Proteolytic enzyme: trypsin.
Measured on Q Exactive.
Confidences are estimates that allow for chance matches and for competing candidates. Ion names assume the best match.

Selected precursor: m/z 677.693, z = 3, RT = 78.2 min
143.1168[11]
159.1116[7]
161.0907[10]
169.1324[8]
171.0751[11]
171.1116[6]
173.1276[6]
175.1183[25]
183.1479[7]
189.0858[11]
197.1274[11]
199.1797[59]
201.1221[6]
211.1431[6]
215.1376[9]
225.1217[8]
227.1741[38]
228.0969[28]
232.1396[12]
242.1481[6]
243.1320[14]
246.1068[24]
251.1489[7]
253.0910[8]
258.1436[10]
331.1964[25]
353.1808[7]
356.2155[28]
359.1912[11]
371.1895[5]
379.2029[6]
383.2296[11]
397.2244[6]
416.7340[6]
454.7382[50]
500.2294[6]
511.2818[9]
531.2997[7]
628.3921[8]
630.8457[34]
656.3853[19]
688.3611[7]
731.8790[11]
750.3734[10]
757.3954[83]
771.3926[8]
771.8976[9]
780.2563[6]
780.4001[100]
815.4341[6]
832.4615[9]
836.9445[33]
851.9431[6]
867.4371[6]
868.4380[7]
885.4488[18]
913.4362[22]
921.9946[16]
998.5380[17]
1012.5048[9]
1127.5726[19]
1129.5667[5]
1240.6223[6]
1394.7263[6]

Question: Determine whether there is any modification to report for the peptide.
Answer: None.

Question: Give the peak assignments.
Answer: 161.0907 is a(2), 171.0751 is b(2)-H2O, 175.1183 is y(1), 189.0858 is b(2), 228.0969 is b(3)-H2O, 246.1068 is b(3), 251.1489 is y(4)-H2O++, 258.1436 is int. SGI, 331.1964 is a(4), 359.1912 is b(4), 416.7340 is y(7)++, 500.2294 is int. PSDSL, 630.8457 is y(11)++, 688.3611 is y(12)++, 731.8790 is y(13)++, 771.3926 is b(8), 771.8976 is y(14)-NH3++, 780.4001 is y(14)++, 815.4341 is y(7)-NH3, 832.4615 is y(7), 836.9445 is y(15)++, 921.9946 is y(17)++

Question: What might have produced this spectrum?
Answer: TSGILPSDSLIDEIATSRR, probability 0.99
Likely also present: LLELQPEWIGR, charge 2, m/z 677.37; its peaks: 227.1741 is b(2), 232.1396 is y(2), 356.2155 is b(3), 531.2997 is y(4), 757.3954 is y(6), 885.4488 is y(7), 998.5380 is y(8), 1127.5726 is y(9)